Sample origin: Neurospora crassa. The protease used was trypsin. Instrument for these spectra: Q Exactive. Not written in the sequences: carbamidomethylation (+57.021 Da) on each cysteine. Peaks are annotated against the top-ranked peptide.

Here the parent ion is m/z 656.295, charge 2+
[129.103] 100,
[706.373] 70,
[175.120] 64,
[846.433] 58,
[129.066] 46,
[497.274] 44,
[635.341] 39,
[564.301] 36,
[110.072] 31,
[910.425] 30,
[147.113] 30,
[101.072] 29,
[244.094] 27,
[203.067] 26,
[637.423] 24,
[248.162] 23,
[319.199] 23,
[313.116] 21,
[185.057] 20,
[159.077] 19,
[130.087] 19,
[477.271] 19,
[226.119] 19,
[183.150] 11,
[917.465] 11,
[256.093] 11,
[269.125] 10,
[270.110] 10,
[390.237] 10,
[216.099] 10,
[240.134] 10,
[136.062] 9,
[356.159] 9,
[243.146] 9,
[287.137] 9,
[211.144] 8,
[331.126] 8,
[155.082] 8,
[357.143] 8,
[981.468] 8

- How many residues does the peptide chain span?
  Peptide length = 15 residues.

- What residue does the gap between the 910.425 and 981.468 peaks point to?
  The distance between the peaks is 71.043, which fits the residue mass of alanine (A), 71.037.

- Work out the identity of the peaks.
  a2	101.07
b2	129.07
y1-H2O	129.10
y1-NH3	130.09
y1	147.11
SA internal	159.08
DS-H2O internal	185.06
DS internal	203.07
a3	216.10
b3	244.09
y2	248.16
b4-H2O	313.12
y3	319.20
b4	331.13
y4	390.24
y5	477.27
y6	564.30
y7	635.34
y8	706.37
y10-CH4SO	846.43
y10	910.43
y11	981.47

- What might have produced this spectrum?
  GADSAGM(+15.99)AASSAATK (99%)